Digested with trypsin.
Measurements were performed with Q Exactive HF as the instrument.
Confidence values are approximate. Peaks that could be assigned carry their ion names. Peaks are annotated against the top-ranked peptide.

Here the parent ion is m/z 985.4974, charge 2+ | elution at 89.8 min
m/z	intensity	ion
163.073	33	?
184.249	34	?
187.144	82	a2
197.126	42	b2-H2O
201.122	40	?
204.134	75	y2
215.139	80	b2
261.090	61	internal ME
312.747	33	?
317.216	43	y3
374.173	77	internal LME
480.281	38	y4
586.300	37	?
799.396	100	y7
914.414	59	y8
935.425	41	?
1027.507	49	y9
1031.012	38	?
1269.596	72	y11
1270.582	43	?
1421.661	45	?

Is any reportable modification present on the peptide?
None.

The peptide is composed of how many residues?
Residue count: 17.

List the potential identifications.
1. TLMELLNQLDGFDYLGK [99%]

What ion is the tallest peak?
It is y7 at m/z 799.396: the last 7 residues (GFDYLGK), charge 1+.

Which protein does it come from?
AAA+ ATPase domain-containing protein (ASPBRDRAFT_128516, A0A1L9UGN4), residues 260 to 276.